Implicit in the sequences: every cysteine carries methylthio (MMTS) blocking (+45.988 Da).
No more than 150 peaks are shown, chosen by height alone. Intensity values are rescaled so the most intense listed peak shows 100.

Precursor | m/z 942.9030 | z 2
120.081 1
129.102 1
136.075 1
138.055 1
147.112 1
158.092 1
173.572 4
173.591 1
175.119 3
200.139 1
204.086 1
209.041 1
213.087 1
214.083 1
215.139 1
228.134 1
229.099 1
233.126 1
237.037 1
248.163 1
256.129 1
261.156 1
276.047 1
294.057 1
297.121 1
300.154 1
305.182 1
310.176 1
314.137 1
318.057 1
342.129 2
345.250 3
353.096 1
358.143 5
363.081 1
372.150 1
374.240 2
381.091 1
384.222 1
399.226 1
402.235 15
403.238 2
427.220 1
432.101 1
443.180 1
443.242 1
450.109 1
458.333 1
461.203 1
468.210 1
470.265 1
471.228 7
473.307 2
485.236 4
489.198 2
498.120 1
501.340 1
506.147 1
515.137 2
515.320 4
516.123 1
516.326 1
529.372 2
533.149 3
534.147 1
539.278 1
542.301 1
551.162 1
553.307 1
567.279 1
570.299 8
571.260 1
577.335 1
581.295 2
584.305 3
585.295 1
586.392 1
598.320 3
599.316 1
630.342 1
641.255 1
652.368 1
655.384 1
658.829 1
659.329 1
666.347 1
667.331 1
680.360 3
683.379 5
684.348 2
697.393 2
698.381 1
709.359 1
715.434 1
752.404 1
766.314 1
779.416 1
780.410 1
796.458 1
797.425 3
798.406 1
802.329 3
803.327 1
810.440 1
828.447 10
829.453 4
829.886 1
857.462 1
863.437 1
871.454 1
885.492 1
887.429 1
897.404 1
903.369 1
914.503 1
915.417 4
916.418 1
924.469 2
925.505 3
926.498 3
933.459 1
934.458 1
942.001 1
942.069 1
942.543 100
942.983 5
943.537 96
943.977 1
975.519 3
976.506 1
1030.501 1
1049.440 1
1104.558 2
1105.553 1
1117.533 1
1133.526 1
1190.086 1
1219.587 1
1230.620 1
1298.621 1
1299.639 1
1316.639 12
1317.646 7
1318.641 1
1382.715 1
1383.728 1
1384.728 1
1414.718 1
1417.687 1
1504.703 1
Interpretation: SCGSSTPDEFPTDIPGTK (99%)
Precursor mass error: -0.2 ppm
Matched intensity: 21%
Backbone bonds with an ion: 15 of 17
Protein match: Eukaryotic translation initiation factor 2 subunit 3, X-linked (Eif2s3x, Q9Z0N1)
Protein positions: 104-121
Organism: Mus musculus
Measured neutral mass: 1883.791 Da
Order taken from the database: S1-C2, P11-T12
Peak assignments: 147.112 -> y(1); 248.163 -> y(2); 305.182 -> y(3); 402.235 -> y(4); 515.320 -> y(5); 630.342 -> y(6); 828.447 -> y(8); 975.519 -> y(9); 1104.558 -> y(10); 1219.587 -> y(11); 1316.639 -> y(12); 658.829 -> y(12)++; 1417.687 -> y(13); 237.037 -> b(2); 294.057 -> b(3); 381.091 -> b(4); 129.102 -> y(1)-H2O; 384.222 -> y(4)-H2O; 810.440 -> y(8)-H2O; 1298.621 -> y(12)-H2O; 276.047 -> b(3)-H2O; 363.081 -> b(4)-H2O; 450.109 -> b(5)-H2O; 551.162 -> b(6)-H2O; 209.041 -> a(2); 353.096 -> a(4); 256.129 -> internal PGT; 314.137 -> internal TPD; 342.129 -> internal PDE; 427.220 -> internal PTDI; 443.180 -> internal TPDE; 461.203 -> internal FPTD; 489.198 -> internal PDEF; 581.295 -> internal PTDIPG; 120.081 -> F immonium; 403.238 -> y(4) isotope; 516.326 -> y(5) isotope; 829.453 -> y(8) isotope; 1105.553 -> y(10) isotope; 1317.646 -> y(12) isotope; 1318.641 -> y(12) 2nd isotope

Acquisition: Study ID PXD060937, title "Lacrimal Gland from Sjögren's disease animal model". Sample origin: Mus musculus. Recorded for this sample: material: lacrimal gland; strain: NOR/LtJ (NOD-derived); health: Sjögren's disease model (dry eye); time: 38 weeks of age; extract: urea lysate, S-Trap tryptic digest. Protein digestion was performed with trypsin. Note that the data were acquired on Orbitrap Fusion ETD with HCD fragmentation.